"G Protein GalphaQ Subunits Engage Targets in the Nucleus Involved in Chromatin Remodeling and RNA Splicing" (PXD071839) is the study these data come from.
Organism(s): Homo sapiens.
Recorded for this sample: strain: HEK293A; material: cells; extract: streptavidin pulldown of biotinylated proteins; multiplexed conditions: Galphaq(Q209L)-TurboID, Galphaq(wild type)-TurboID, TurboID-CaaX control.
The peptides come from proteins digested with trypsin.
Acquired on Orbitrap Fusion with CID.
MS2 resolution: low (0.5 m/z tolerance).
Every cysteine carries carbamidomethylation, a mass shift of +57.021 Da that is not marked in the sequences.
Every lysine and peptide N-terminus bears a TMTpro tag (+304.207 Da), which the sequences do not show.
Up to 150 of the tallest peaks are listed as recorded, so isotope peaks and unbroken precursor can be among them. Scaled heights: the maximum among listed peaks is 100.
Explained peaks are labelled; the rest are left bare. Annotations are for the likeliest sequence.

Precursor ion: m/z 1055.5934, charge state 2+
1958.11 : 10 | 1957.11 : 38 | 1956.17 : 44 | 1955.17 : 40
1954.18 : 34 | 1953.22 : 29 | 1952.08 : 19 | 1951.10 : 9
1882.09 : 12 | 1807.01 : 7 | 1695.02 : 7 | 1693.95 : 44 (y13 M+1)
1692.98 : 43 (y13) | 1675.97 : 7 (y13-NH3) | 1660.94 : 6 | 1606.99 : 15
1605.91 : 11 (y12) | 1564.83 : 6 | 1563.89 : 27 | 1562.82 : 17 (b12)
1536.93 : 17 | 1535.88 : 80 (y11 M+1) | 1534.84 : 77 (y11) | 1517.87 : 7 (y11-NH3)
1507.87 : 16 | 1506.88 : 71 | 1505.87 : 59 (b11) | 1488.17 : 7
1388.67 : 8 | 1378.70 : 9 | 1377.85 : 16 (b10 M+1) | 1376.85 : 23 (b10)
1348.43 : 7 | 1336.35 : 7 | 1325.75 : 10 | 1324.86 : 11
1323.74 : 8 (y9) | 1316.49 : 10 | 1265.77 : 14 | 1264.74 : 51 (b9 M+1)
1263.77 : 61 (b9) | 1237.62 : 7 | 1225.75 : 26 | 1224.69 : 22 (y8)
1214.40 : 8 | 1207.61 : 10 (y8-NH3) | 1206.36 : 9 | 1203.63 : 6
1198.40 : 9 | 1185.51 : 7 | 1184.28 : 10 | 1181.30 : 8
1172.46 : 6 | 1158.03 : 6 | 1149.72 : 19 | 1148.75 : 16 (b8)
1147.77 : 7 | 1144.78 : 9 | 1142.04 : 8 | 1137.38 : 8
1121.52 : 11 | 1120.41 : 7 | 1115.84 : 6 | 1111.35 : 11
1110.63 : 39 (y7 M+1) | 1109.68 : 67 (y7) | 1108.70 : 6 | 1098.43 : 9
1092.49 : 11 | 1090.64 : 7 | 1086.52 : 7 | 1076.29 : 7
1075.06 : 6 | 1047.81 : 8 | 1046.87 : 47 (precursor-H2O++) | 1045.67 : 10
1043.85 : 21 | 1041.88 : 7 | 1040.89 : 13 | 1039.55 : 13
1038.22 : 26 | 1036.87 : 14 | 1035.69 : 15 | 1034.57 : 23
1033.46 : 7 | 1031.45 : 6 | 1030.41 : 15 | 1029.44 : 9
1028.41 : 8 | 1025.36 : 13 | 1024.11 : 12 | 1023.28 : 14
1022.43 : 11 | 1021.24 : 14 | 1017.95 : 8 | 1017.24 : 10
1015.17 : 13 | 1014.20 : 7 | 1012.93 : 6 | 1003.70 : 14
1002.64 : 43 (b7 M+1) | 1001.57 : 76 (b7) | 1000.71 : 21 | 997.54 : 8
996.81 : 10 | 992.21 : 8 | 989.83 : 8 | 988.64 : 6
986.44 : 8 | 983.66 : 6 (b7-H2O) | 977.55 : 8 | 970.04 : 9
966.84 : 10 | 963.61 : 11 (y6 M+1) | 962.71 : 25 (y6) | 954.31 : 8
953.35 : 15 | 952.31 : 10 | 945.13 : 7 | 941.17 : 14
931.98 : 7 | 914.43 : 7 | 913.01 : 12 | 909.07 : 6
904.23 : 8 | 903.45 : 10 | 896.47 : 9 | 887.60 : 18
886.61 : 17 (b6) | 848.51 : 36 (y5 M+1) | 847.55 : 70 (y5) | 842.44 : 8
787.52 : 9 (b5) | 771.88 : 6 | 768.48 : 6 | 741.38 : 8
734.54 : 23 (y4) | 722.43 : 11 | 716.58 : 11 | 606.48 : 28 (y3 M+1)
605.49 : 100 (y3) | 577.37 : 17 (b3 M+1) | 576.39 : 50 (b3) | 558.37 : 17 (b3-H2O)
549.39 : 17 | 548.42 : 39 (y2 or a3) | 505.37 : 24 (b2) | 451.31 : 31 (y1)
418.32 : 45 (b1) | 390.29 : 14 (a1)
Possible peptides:
1. ISAPNVDFN[Deamidated]LEGPK (prob. 99%)
Modifications: deamidation on N9
Theoretical neutral mass: 2109.1603 Da
Matched intensity: 51%
Bond coverage: 12 of 13
Source protein: Neuroblast differentiation-associated protein AHNAK (AHNAK, Q09666)
Order not fixed by the main ion series: P4-N5